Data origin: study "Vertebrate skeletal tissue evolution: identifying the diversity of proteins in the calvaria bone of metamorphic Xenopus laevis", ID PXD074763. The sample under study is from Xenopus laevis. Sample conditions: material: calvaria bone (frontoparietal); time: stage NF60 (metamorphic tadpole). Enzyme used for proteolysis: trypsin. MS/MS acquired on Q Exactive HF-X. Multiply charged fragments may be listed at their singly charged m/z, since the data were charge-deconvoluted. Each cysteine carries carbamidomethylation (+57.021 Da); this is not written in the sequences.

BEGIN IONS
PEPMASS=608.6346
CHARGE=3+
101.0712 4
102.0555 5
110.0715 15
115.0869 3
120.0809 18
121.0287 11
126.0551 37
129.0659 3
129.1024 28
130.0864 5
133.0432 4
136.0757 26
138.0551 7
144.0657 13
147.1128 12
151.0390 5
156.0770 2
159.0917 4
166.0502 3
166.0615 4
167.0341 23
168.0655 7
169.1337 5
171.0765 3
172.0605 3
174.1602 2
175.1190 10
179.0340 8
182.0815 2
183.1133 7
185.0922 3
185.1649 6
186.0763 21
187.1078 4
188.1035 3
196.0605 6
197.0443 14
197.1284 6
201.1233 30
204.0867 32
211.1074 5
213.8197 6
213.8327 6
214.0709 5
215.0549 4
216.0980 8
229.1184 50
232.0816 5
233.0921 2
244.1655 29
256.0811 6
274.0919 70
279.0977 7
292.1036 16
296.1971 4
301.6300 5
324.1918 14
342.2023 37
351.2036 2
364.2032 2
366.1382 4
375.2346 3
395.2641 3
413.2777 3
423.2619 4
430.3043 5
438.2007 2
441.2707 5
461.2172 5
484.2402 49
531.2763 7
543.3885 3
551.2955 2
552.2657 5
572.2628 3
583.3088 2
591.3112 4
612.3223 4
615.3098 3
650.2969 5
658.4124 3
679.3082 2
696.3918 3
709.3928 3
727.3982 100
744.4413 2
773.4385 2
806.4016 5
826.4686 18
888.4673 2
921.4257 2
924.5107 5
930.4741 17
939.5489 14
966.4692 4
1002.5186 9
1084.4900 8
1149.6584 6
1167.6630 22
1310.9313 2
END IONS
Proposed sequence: EVIVPVT[+656.2276]ADPK 90%
PTMs: O-linked sugar of composition HexNAc1Hex1NeuAc1 on T7 | Calculated mass: 1822.8823 Da | Error: -0.2 ppm | Bonds covered: 6 of 10 | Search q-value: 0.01
Matched peaks:
147.1128  y1+
244.1655  y2+
531.2763  y5+
727.3982  y7+
364.2032  y7++
826.4686  y8+
939.5489  y9+
229.1184  b2+
342.2023  b3+
441.2707  b4+
924.5107  b9+
129.1024  y1-H2O+
130.0864  y1-NH3+
709.3928  y7-H2O+
211.1074  b2-H2O+
324.1918  b3-H2O+
423.2619  b4-H2O+
102.0555  a1+
201.1233  a2+
413.2777  a4+
138.0551  HexNAc fragment oxonium
144.0657  HexNAc fragment oxonium
168.0655  HexNAc-2H2O oxonium
186.0763  HexNAc-H2O oxonium
204.0867  HexNAc oxonium
274.0919  NeuAc-H2O oxonium
292.1036  NeuAc oxonium
366.1382  HexHexNAc oxonium
1167.6630  Y0+
169.1337  VP-CO internal
197.1284  VP internal
296.1971  VPV internal
484.2402  PVTAD internal